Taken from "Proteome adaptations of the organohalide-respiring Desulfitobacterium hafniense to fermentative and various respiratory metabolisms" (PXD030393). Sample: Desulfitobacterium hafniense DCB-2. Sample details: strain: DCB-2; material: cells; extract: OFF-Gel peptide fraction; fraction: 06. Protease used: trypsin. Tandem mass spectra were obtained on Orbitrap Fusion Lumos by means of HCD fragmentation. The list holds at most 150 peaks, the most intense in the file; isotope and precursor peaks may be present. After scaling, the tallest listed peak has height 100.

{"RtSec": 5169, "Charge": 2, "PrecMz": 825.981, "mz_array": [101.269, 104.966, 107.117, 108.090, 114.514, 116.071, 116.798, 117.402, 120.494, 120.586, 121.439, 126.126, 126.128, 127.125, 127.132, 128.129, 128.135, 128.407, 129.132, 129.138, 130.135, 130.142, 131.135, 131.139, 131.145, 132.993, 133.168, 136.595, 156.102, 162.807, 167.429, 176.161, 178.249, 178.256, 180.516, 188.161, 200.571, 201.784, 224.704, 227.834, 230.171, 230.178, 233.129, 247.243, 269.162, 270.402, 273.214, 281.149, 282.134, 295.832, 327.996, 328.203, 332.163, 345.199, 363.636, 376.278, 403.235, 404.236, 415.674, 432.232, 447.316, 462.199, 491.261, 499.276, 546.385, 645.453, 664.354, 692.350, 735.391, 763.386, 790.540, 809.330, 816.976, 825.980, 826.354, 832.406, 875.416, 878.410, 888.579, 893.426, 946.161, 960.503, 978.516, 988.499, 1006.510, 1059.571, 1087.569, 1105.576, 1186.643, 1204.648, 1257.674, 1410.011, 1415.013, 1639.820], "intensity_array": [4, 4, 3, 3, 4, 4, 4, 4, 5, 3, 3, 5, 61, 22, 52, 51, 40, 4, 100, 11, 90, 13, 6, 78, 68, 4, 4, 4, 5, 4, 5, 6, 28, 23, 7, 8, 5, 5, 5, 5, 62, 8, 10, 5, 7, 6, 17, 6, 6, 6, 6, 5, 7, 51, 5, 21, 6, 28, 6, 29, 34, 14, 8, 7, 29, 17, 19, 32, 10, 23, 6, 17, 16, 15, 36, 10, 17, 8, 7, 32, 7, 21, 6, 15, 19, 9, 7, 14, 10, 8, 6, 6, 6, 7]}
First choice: no confident match
Neutral mass: 1649.947 Da